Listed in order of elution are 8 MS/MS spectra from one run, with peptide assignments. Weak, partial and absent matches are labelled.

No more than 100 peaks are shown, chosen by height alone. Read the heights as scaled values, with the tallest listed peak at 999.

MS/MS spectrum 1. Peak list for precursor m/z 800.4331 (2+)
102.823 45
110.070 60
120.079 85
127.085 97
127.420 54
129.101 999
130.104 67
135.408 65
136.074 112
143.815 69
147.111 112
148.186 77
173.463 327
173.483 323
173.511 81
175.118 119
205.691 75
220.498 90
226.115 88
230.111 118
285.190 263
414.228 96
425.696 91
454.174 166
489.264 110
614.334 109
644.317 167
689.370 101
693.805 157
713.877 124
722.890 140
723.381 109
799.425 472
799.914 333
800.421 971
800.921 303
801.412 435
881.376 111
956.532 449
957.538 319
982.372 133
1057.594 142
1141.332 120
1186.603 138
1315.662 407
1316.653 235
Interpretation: [+57.0215]-VKEETPGLSIGDVAK [about even] / VK[+57.0215]EETPGLSIGDVAK [less likely]
Peak identities, assuming the first: 129.101 a1, 130.104 a1 isotope, 147.111 y1, 285.190 b2, 414.228 b3, 489.264 y5, 644.317 b5, 689.370 y7, 713.877 y14-NH3++, 800.421 parent++, 800.921 parent++ isotope, 956.532 y10, 957.538 y10 isotope, 1057.594 y11, 1186.603 y12, 1315.662 y13

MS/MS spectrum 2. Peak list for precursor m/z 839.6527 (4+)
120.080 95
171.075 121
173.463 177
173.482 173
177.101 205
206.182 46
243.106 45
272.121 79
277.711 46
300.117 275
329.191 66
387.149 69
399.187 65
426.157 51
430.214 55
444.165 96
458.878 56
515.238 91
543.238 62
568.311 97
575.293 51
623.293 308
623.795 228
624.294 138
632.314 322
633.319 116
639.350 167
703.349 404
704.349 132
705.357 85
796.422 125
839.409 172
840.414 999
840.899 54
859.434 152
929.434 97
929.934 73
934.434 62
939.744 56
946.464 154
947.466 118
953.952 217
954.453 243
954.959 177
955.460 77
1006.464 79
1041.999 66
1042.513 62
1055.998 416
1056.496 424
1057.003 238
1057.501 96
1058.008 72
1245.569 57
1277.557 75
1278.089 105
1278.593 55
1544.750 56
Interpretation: GFP[+15.9949]GLDGAKGDTGPAGP[+15.9949]KGEP[+15.9949]GVP[+15.9949]GESGVAGVM[+15.9949]GPR [less likely] / GFP[+15.9949]GLDGAKGDTGP[+15.9949]AGPKGEP[+15.9949]GVP[+15.9949]GESGVAGVM[+15.9949]GPR [less likely] / GFP[+15.9949]GLDGAKGDTGP[+15.9949]AGP[+15.9949]KGEPGVP[+15.9949]GESGVAGVM[+15.9949]GPR [less likely]
Peak identities, assuming the first: 120.080 imm. F, 171.075 int P[+15.9949]G, 177.101 a2, 300.117 int GEP[+15.9949], 329.191 y3, 387.149 int P[+15.9949]GES, 399.187 int P[+15.9949]GLD, 430.214 b9++, 543.238 int P[+15.9949]GESGV, 575.293 y5, 623.293 y13++, 623.795 y13++ isotope, 624.294 y13++ 2nd isotope, 632.314 y6, 633.319 y6 isotope, 639.350 y7-CH4SO, 703.349 y7, 704.349 y7 isotope, 705.357 y7 2nd isotope, 946.464 y10, 947.466 y10 isotope, 1006.464 b22++, 1055.998 b23++, 1056.496 b23++ isotope, 1057.003 b23++ 2nd isotope, 1057.501 b23++ 3rd isotope, 1245.569 y13

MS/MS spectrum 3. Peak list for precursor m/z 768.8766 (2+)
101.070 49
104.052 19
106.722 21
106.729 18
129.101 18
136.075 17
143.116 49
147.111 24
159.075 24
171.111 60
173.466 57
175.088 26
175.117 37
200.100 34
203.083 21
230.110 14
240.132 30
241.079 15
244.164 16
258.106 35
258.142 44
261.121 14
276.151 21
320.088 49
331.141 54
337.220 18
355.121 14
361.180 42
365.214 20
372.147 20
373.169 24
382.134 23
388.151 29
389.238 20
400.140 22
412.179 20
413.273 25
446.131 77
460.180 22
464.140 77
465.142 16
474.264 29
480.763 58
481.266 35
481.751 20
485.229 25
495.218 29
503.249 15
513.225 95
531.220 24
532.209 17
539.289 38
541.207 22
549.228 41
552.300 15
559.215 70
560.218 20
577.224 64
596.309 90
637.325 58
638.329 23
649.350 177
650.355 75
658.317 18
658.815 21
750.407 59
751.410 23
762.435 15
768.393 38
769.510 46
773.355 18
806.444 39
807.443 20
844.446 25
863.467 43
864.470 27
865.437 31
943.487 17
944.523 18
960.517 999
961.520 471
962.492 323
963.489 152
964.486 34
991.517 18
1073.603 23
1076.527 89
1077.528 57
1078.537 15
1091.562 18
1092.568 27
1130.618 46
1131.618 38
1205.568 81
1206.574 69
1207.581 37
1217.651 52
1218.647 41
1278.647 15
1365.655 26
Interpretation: DGM[+15.9949]SGLPGPIGPP[+15.9949]GPR [more likely than not]
Peak identities: 104.052 imm. M, 143.116 int GL-CO, 171.111 int GL, 175.117 y1, 240.132 int SGL-H2O, 258.142 int SGL, 320.088 b3, 365.214 int LPGP, 400.140 b5-CH4SO, 446.131 b5-H2O, 464.140 b5, 465.142 b5 isotope, 480.763 y10++, 481.266 y10++ isotope, 513.225 b6-CH4SO, 539.289 y5, 549.228 a6, 559.215 b6-H2O, 560.218 b6-H2O isotope, 577.224 b6, 596.309 y6, 806.444 y8, 807.443 y8 isotope, 863.467 y9, 864.470 y9 isotope, 943.487 y10-NH3, 960.517 y10, 961.520 y10 isotope, 1073.603 y11, 1130.618 y12, 1131.618 y12 isotope, 1217.651 y13, 1218.647 y13 isotope

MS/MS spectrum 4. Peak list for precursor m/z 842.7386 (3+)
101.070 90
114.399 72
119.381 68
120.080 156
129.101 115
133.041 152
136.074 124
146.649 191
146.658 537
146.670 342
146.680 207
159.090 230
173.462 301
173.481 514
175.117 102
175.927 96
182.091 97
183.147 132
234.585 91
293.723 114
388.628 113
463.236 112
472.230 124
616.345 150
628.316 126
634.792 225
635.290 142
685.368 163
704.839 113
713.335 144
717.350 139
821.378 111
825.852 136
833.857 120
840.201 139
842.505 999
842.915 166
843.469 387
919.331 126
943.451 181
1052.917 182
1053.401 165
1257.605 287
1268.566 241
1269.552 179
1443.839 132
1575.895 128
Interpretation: RIDTAQSWLADPNGGPEGEENIR with an M+1 precursor [about even]
Peak identities: 101.070 imm. Q, 159.090 imm. W, 175.117 y1, 472.230 y8++, 634.792 y12++, 635.290 y12++ isotope, 685.368 b6, 717.350 y6, 943.451 y8, 1257.605 b11, 1268.566 y12

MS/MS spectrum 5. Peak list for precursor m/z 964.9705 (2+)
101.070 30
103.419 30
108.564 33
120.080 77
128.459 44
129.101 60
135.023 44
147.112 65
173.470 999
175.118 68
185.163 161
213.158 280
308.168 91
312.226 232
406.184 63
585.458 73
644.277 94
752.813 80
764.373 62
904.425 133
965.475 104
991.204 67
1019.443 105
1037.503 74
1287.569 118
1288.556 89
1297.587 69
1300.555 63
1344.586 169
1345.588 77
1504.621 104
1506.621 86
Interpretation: VLVIC[+57.0215]GPGNN[+0.9840]GGDGLVC[+57.0215]AR [almost certain]
Modified residues: carbamidomethylation on C5, deamidation on N10 and carbamidomethylation on C17
Chemical formula: C79H133N25O27S2
Species: Labeo rohita
Peak identities: 175.118 y1, 185.163 a2, 213.158 b2, 312.226 b3, 406.184 y3, 752.813 y15++, 904.425 y9, 1019.443 y10, 1287.569 y13, 1344.586 y14, 1345.588 y14 isotope, 1504.621 y15

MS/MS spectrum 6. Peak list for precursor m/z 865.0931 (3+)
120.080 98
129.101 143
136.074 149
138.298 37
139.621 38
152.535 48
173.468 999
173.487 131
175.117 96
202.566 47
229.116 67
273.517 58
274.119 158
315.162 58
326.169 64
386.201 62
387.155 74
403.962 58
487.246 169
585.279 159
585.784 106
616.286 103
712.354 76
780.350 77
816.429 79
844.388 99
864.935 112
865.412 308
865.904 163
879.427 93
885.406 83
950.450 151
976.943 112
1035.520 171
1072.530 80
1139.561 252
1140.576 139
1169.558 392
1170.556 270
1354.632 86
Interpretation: GDVDIKGPEIDVNAPDLDIEGPEGK with an M+1 precursor [highly likely]
Modified residues: none
Chemical formula: C111H178N28O43
Species: Labeo rohita
Peak identities: 129.101 y1-H2O, 315.162 y3-H2O, 326.169 int PDL, 387.155 b4, 487.246 y5, 585.279 y11++, 585.784 y11++ isotope, 616.286 y6, 712.354 b14++, 844.388 y8, 1072.530 y10, 1139.561 b11, 1169.558 y11, 1170.556 y11 isotope, 1354.632 y13

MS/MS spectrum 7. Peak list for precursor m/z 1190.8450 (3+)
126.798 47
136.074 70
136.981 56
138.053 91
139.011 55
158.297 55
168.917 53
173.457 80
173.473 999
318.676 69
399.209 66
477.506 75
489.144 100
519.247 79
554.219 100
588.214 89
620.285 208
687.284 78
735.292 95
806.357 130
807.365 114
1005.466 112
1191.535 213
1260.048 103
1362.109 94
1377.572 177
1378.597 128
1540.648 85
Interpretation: EEDDVVSEDLVEQDAQDLYDAGEAQWGTDEAK with an M+1 precursor [highly likely]
Modified residues: none
Chemical formula: C149H221N37O65
Peak identities: 136.074 imm. Y, 489.144 b4, 588.214 b5, 620.285 y6, 687.284 b6, 806.357 y7, 807.365 y7 isotope, 1005.466 y9, 1377.572 y13, 1540.648 y14

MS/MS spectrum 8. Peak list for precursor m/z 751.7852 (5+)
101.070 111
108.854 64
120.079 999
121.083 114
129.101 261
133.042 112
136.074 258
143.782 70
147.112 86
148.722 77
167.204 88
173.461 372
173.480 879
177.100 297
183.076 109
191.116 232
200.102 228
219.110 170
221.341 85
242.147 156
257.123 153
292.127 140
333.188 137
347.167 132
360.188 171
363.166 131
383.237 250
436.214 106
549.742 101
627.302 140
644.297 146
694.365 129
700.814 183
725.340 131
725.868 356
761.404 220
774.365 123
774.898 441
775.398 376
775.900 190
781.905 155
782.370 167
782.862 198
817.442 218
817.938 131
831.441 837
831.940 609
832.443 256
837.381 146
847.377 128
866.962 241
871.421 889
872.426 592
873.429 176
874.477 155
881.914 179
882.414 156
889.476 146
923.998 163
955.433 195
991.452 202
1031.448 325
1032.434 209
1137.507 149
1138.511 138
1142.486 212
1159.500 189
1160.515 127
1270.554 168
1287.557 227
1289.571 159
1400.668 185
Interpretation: [+57.0215]-FKDLGEENFKALVLIAFAQYLQQC[+57.0215]PFEDHVK [about even] / FK[+57.0215]DLGEENFKALVLIAFAQYLQQC[+57.0215]PFEDHVK [less likely]
Peak identities, assuming the first: 101.070 imm. Q, 120.079 imm. F, 121.083 imm. F isotope, 129.101 y1-H2O, 133.042 imm. C(cam), 136.074 imm. Y, 147.112 y1, 177.100 a1, 191.116 int AF-CO, 200.102 int AQ, 219.110 int AF, 242.147 int LQ, 257.123 int QQ, 292.127 int QY, 333.188 b2, 347.167 int FAQ, 383.237 y3, 436.214 y7++, 627.302 y5, 644.297 y10++, 700.814 y11++, 774.365 y6, 774.898 b13++, 775.398 b13++ isotope, 775.900 b13++ 2nd isotope, 782.370 y12++, 831.441 b14++, 831.940 b14++ isotope, 832.443 b14++ 2nd isotope, 837.381 y13-H2O++, 871.421 y7, 872.426 y7 isotope, 873.429 y7 2nd isotope, 881.914 y14++, 882.414 y14++ isotope, 955.433 y15++, 1031.448 y8, 1137.507 b9, 1138.511 b9 isotope, 1142.486 y9-NH3, 1159.500 y9, 1270.554 y10-NH3, 1287.557 y10, 1400.668 y11

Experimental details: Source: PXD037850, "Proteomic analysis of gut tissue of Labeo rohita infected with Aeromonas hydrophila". The sample under study is from Labeo rohita. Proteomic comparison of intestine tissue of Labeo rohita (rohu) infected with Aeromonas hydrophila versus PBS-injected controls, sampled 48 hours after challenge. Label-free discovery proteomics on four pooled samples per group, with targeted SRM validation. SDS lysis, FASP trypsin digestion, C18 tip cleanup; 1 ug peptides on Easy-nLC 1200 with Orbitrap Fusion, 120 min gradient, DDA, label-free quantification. Recorded for this sample: material: intestine tissue; treatment: vehicle (PBS injection); time: 48 hours post infection. The protease here was trypsin. The mass spectrometer used was Orbitrap Fusion, with HCD as the fragmentation method.